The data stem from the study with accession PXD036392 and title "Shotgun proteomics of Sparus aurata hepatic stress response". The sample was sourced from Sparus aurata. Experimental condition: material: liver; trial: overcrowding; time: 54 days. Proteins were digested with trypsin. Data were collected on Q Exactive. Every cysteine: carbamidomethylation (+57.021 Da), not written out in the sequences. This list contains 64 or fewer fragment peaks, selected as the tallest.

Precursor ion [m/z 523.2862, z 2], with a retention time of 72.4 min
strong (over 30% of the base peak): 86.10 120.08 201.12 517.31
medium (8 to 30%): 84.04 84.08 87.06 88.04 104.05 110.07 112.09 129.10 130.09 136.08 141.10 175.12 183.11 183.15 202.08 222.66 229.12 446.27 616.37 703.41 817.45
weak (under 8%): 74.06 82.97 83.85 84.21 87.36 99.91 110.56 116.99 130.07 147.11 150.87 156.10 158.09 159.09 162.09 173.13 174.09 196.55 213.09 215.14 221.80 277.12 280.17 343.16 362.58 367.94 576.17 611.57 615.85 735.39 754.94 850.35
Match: DINSVAASLR, very strong
Chemical formula: C43H76N14O16 | Precursor mass error: +1.4 ppm | Share of listed intensity explained: 52% | Bond coverage: 6 of 9 | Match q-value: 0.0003 | Measured neutral mass: 1044.558 Da | Order not shown by the fragments: D1-I2, A7-L9
Fragment assignments: [(86.10, "immonium L/I"), (87.06, "immonium N"), (88.04, "a1"), (112.09, "immonium R-NH3"), (158.09, "y1-NH3"), (174.09, "internal-NS-CO"), (175.12, "y1"), (201.12, "a2"), (202.08, "internal-NS"), (229.12, "b2"), (343.16, "b3"), (446.27, "y4"), (517.31, "y5"), (616.37, "y6"), (703.41, "y7"), (817.45, "y8")]